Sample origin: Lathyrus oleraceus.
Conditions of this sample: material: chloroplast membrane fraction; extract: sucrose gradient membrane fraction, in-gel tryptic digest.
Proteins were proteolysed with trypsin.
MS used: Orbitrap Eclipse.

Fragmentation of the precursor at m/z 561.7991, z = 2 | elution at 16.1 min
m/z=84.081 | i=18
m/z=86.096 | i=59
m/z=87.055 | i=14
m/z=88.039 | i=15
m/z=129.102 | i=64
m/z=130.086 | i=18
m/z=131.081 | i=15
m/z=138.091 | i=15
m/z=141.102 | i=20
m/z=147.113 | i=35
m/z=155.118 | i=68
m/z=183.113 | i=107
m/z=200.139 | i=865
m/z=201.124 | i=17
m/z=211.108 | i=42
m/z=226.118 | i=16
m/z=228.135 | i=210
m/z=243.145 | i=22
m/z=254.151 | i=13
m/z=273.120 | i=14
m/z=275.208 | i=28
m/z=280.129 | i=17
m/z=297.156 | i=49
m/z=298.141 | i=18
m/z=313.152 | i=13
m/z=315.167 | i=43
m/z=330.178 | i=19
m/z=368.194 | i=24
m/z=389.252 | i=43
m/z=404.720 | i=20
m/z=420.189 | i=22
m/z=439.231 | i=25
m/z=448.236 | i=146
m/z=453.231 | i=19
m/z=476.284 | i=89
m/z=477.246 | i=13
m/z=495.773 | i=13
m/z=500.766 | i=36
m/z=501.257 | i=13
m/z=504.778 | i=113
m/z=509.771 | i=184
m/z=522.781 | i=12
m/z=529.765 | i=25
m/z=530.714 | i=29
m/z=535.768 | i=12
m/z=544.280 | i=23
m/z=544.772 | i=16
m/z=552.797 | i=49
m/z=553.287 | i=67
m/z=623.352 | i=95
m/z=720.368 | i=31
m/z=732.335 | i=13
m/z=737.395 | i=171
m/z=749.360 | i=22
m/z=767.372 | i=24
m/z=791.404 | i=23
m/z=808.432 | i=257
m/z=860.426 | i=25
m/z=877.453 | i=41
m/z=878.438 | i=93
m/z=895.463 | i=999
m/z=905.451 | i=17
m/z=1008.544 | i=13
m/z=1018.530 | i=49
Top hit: NLSANFSNKK
Match confidence: secure
Molecular formula: C48H79N15O16; Calculated monoisotopic mass: 1121.5829 Da; Mass error: +0.6 ppm; Matched intensity: 85%; Bond coverage: 9 of 9; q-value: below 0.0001; Taxon: Pisum sativum; Order not fixed by the main ion series: none
Assigned peaks: 84.081: K-NH3 immonium, 86.096: L/I immonium, 87.055: a_1, 129.102: y_1-H2O, 130.086: y_1-NH3, 147.113: y_1, 183.113: internal LS-H2O, 200.139: a_2, 201.124: internal LS, 211.108: b_2-NH3, 228.135: b_2, 243.145: internal NK, 273.120: internal SAN, 275.208: y_2, 297.156: b_3-H2O, 298.141: b_3-NH3, 315.167: b_3, 330.178: internal SNK, 368.194: b_4-H2O, 389.252: y_3, 404.720: y_7++, 420.189: internal SANF, 439.231: y_8-H2O++, 448.236: y_8++, 476.284: y_4, 477.246: internal FSNK, 495.773: y_9-H2O++, 504.778: y_9++, 552.797: prec-H2O++, 553.287: prec-NH3++, 623.352: y_5, 720.368: y_6-NH3, 737.395: y_6, 791.404: y_7-NH3, 808.432: y_7, 877.453: y_8-H2O, 878.438: y_8-NH3, 895.463: y_8, 1008.544: y_9